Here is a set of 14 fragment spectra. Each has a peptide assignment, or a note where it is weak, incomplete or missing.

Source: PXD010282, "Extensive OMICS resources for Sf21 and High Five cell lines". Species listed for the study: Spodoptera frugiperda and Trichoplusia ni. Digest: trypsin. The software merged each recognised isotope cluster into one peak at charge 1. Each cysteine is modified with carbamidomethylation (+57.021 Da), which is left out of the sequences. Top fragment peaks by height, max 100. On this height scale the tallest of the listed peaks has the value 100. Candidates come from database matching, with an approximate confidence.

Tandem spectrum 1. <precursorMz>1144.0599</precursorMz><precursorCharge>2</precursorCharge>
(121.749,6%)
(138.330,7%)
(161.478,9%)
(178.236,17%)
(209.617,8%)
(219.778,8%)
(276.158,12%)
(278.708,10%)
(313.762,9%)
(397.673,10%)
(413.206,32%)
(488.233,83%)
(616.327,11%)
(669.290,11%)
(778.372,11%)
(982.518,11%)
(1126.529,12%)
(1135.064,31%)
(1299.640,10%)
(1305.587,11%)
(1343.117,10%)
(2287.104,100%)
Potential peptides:
#1 EVTTVTTHIDSDIMQKPDEK - probable, 90%
Mods: none
Molecular formula: C96H159N25O37S
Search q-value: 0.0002
Peak identities:
mz,ion
276.158,y2+
413.206,b4-H2O+
488.233,y4+
616.327,y5+
778.372,y13++
982.518,b9+
1305.587,y11+
2287.104,parent+

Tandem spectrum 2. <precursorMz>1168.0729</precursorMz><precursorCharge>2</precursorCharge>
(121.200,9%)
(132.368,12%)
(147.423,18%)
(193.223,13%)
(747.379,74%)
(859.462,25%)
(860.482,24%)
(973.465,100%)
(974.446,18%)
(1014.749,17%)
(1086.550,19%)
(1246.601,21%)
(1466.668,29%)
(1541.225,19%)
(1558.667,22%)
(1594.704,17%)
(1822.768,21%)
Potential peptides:
#1 AVLENTLQGYCLPEPYNTPR - probable, 90%
Mods: only the fixed ones
Molecular formula: C103H159N27O33S
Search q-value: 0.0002
Peak identities:
mz,ion
747.379,y6+
973.465,y8+
1086.550,y9+
1246.601,y10+
1466.668,y12+
1594.704,y13+

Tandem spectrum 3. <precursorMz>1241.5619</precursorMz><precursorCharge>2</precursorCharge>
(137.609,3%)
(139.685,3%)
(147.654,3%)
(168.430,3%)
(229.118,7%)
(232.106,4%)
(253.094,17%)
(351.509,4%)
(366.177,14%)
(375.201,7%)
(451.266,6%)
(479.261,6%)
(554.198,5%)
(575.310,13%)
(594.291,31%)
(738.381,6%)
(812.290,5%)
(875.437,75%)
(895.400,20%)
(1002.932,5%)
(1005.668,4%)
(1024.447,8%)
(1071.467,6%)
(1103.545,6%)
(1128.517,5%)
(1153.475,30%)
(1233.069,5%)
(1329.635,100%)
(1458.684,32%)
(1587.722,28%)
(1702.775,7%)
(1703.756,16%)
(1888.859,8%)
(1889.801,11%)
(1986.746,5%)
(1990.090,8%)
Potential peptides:
#1 VELHDWDEEPELDHYSIAER - secure, 99%
Mods: none
Molecular formula: C109H156N28O39
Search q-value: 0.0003
Peak identities:
mz,ion
229.118,b2+
253.094,internal-HD
366.177,internal-LHD
375.201,y3+
451.266,a4+
479.261,b4+
554.198,internal-HDWD
575.310,y5+
594.291,b5+
738.381,y6+
875.437,y7+
895.400,b7+
1024.447,b8+
1103.545,y9+
1153.475,b9+
1233.069,parent-NH3++
1329.635,y11+
1458.684,y12+
1587.722,y13+
1702.775,y14+
1888.859,y15+
1889.801,b15-H2O+

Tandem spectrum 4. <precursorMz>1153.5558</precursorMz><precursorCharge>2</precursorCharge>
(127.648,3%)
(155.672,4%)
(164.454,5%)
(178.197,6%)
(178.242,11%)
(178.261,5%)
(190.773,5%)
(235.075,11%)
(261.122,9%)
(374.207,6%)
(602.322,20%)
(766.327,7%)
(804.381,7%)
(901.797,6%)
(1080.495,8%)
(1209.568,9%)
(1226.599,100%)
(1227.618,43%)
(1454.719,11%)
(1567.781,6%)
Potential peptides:
#1 SM[Oxidation]MPYLLDLPPLDNNDNTVK - favoured, 80%
#2 SMM[Oxidation]PYLLDLPPLDNNDNTVK - outside chance, 10%
The site of the modification is ambiguous.
Peak identities (best match):
mz,ion
235.075,b2+
261.122,internal-PY
374.207,internal-PYL
804.381,y7+
1080.495,b9+
1209.568,y11-NH3+
1226.599,y11+
1454.719,y13+
1567.781,y14+

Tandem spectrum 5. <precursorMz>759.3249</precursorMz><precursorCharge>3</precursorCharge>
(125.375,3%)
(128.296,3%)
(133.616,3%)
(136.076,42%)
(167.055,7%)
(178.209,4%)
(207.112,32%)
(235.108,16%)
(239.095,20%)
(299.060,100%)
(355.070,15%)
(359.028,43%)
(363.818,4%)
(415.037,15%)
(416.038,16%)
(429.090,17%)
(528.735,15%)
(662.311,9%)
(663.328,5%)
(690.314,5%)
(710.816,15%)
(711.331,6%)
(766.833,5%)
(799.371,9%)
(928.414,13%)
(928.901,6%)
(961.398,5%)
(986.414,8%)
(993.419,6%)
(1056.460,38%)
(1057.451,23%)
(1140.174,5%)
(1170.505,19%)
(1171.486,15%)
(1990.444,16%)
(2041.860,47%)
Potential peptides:
#1 YAGEFCQHLNPCHSESSPR - probable, 90%
Mods: only the fixed ones
Molecular formula: C95H138N30O32S2
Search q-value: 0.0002
Peak identities:
mz,ion
136.076,imm Y
207.112,a2+
235.108,b2+
528.735,y9++
662.311,y6+
710.816,y12++
799.371,y7+
928.414,y15++
1056.460,y9+
1170.505,y10+
2041.860,y17+

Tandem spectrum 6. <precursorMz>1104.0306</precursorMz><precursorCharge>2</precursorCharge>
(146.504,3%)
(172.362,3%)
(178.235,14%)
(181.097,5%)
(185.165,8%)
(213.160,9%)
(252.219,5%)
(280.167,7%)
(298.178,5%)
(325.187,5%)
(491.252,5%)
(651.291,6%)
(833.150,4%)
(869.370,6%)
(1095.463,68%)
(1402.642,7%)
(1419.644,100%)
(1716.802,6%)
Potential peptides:
#1 IVYDPTVPNIPESMNTSSDK - probable, 90%
Mods: none
Molecular formula: C95H151N23O35S
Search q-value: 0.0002
Peak identities:
mz,ion
185.165,a2+
213.160,b2+
280.167,internal-PTV-H2O
298.178,internal-PTV
325.187,internal-PNI
491.252,b4+
651.291,y6+
869.370,y8+
1095.463,y10+
1419.644,y13+
1716.802,y16+

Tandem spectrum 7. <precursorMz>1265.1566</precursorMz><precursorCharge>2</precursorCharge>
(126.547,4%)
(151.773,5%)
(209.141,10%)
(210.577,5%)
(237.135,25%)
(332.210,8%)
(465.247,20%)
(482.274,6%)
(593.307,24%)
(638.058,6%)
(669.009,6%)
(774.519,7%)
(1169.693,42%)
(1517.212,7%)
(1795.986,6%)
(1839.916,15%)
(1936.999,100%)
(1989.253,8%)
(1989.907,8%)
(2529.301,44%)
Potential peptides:
#1 HVLDQPPLEDTDGPIALIMTPTR - uncertain, 60%
#2 anything else - uncertain, 40%
Peak identities:
mz,ion
209.141,a2+
237.135,b2+
332.210,b3-H2O+
465.247,b4+
593.307,b5+
1169.693,y11+
1839.916,y17+
1936.999,y18+
2529.301,parent+

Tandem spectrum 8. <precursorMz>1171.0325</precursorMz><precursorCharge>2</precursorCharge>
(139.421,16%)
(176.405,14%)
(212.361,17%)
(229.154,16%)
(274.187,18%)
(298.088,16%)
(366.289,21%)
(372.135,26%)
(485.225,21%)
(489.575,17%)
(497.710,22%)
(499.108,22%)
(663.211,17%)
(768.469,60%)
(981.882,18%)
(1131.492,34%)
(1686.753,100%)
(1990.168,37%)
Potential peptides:
#1 GLPGCGIPESELPPCWSDDVR - uncertain, 60%
#2 anything else - uncertain, 40%
Peak identities:
mz,ion
274.187,y2+
372.135,internal-PGCG
485.225,b5+
1131.492,y9+
1686.753,y14+

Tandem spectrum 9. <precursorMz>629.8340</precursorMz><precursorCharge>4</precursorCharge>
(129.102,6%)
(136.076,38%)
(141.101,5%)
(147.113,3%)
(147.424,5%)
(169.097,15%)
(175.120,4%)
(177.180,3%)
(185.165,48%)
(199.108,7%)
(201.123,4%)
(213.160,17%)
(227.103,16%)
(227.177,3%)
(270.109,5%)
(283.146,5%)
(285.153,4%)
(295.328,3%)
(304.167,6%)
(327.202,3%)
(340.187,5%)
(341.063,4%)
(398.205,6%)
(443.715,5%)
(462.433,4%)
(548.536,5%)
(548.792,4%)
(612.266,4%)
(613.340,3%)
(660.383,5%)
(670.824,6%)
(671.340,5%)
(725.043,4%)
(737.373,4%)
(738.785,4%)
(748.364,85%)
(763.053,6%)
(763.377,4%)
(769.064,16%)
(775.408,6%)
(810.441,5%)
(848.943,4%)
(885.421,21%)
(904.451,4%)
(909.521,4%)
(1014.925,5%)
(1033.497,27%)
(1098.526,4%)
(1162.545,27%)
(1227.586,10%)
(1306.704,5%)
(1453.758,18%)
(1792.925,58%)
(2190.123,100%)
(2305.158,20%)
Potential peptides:
#1 LVNPGDKPEILLENVHPEAFER - secure, 99%
Mods: none
Molecular formula: C113H178N30O35
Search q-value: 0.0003
Peak identities:
mz,ion
175.120,y1+
185.165,a2+
199.108,internal-PE-CO
213.160,b2+
227.103,internal-PE
227.177,internal-IL
270.109,internal-PGD
304.167,y2+
327.202,b3+
340.187,internal-PEI
398.205,internal-PGDK
670.824,y11++
748.364,y6+
775.408,y13-NH3++
885.421,y7+
1098.526,y9+
1227.586,y10+
1453.758,y12+
1792.925,y15+
2190.123,y19+

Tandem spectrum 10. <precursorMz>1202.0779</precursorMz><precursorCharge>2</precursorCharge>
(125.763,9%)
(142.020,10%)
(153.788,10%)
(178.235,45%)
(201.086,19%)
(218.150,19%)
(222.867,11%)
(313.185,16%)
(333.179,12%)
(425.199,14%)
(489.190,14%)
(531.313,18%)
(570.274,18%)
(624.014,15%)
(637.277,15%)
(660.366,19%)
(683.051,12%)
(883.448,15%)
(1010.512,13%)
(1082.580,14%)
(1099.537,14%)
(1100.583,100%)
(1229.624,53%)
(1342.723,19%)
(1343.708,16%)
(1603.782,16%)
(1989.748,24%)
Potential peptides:
#1 QLAEETEMEIEPETIEVVDAK - probable, 90%
Mods: none
Molecular formula: C102H167N23O41S
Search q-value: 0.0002
Peak identities:
mz,ion
201.086,internal-AE
218.150,y2+
313.185,b3+
333.179,y3+
425.199,b4-NH3+
531.313,y5+
570.274,internal-PETIE
660.366,y6+
1082.580,y10-H2O+
1100.583,y10+
1229.624,y11+
1342.723,y12+

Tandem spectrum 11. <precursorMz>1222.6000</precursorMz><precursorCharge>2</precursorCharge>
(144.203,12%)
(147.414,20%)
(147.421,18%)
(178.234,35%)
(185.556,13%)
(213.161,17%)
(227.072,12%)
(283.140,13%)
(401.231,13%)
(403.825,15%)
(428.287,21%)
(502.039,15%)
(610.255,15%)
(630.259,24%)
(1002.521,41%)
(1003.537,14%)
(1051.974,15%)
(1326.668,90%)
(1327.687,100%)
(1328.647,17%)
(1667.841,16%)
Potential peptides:
#1 VLEPGQTMDFPNIGAAQCSPLAK - uncertain, 60%
#2 anything else - uncertain, 40%
Peak identities:
mz,ion
213.161,b2+
283.140,internal-PGQ
428.287,y4+
630.259,internal-PGQTMD
1002.521,y10+
1326.668,y13+

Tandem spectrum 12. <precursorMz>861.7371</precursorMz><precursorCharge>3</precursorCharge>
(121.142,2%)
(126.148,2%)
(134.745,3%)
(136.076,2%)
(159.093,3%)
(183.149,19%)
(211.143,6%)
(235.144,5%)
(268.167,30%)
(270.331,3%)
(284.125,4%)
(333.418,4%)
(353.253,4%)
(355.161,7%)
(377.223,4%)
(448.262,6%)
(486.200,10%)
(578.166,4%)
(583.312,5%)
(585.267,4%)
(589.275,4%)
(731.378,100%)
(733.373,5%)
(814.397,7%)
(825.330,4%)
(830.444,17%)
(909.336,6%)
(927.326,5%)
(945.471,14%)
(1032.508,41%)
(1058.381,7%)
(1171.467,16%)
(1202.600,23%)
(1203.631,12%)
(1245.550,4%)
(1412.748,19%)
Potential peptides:
#1 VYCECQSMLPLGLSDVPGEAMVK - probable, 90%
Mods: only the fixed ones
Molecular formula: C110H179N27O36S4
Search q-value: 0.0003
Peak identities:
mz,ion
136.076,imm Y
183.149,internal-LP-CO
211.143,internal-LP
235.144,a2+
268.167,internal-PLG
284.125,internal-PGE
355.161,internal-PGEA
377.223,y3+
448.262,y4+
486.200,internal-PGEAM
583.312,internal-PLGLSD
731.378,y7+
830.444,y8+
909.336,b7-H2O+
927.326,b7+
945.471,y9+
1032.508,y10+
1058.381,b8+
1171.467,b9+
1202.600,y12+
1412.748,y14+

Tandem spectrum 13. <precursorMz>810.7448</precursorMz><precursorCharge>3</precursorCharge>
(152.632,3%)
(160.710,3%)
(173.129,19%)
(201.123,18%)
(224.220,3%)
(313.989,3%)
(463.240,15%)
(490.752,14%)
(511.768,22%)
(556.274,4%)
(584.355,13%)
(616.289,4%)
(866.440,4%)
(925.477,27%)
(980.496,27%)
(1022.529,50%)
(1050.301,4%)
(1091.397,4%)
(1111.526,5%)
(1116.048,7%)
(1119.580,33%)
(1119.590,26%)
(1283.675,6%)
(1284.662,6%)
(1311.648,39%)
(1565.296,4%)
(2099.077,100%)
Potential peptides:
#1 SLMPTSRPAAQGNPPPEDQAPLR - probable, 90%
Mods: none
Molecular formula: C103H168N32O34S
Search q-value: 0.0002
Peak identities:
mz,ion
173.129,a2+
201.123,b2+
463.240,y8++
511.768,y9++
584.355,y5+
866.440,b17++
925.477,y8+
1022.529,y9+
1119.580,y10+
1311.648,b13+
2099.077,y20+

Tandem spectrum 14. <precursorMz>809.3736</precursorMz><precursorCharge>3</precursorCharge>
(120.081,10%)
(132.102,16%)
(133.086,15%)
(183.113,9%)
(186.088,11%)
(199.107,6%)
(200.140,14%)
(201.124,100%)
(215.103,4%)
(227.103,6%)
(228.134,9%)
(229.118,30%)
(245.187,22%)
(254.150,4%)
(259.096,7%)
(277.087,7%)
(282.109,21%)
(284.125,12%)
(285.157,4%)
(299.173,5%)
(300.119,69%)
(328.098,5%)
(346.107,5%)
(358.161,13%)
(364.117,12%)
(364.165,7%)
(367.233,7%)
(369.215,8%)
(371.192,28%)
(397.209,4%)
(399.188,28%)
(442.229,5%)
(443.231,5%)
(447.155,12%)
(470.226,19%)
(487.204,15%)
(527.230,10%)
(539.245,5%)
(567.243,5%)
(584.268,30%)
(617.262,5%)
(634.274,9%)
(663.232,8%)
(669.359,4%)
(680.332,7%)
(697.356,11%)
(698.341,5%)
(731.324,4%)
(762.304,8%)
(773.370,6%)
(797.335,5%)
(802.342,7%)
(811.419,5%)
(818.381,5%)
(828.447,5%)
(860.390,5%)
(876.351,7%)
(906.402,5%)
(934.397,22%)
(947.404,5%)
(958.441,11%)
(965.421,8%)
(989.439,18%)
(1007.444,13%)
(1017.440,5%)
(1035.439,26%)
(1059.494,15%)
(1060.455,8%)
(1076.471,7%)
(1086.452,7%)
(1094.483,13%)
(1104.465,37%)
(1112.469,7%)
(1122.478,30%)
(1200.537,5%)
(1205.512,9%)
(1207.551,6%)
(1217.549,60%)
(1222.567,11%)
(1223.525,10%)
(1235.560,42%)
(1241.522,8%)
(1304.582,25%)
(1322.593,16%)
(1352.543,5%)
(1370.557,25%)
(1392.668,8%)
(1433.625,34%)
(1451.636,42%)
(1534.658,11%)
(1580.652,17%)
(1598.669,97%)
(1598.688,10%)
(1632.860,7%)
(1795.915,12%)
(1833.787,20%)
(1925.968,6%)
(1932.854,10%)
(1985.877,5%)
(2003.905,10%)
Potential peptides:
#1 DIEEFYHTSISEM[Oxidation]PSDVANLI - secure, 99%
Mods: oxidation on M13
Molecular formula: C106H160N24O39S
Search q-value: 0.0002
Peak identities:
mz,ion
120.081,imm F
132.102,y1+
186.088,internal-AN
200.140,internal-NL-CO
201.124,a2+
215.103,internal-DV
228.134,internal-NL
229.118,b2+
245.187,y2+
277.087,internal-EM[Oxidation]
282.109,internal-PSD-H2O
285.157,internal-VAN
299.173,internal-ANL
300.119,internal-PSD
346.107,internal-SEM[Oxidation]-H2O
358.161,b3+
364.117,internal-SEM[Oxidation]
399.188,internal-PSDV
447.155,internal-M[Oxidation]PSD
470.226,internal-PSDVA
487.204,b4+
584.268,internal-PSDVAN
634.274,b5+
797.335,b6+
811.419,y8-NH3+
828.447,y8+
906.402,a7+
934.397,b7+
1007.444,a8+
1017.440,b8-H2O+
1035.439,b8+
1094.483,a9+
1104.465,b9-H2O+
1122.478,b9+
1217.549,b10-H2O+
1235.560,b10+
1304.582,b11-H2O+
1322.593,b11+
1433.625,b12-H2O+
1451.636,b12+
1580.652,b13-H2O+
1598.669,b13+
1833.787,b16-CH4SO+
1932.854,b17-CH4SO+